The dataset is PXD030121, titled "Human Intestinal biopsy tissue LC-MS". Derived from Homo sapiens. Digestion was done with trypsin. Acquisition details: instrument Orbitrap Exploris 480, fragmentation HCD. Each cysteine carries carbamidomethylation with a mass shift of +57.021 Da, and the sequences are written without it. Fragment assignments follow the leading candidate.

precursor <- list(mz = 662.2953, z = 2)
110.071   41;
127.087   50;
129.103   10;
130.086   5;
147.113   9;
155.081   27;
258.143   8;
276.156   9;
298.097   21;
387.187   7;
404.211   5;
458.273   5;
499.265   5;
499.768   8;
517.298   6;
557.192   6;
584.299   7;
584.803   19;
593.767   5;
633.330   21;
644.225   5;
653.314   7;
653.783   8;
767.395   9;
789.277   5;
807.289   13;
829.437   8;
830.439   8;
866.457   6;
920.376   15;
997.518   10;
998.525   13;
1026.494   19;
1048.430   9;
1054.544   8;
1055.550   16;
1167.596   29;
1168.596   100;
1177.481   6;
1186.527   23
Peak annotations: immonium H = 110.071, y1-H2O+ = 129.103, y1-NH3+ = 130.086, y1+ = 147.113, y2-H2O+ = 258.143, y2+ = 276.156, b2+ = 298.097, y3-NH3+ = 387.187, y3+ = 404.211, y4+ = 517.298, b4+ = 557.192, y9++ = 593.767, b5+ = 644.225, prec-NH3++ = 653.783, y6+ = 767.395, b6-H2O+ = 789.277, b6+ = 807.289, y7+ = 866.457, b7+ = 920.376, y8+ = 1026.494, b8+ = 1048.430, b9+ = 1177.481, y9+ = 1186.527
Proposed sequence: HCCVSYLQEK
How sure: confident, 99%
Modified residues: only the fixed ones
Chemical formula: C55H86N16O18S2
Calculated mass: 1322.5747 Da
Order not shown by the fragments: none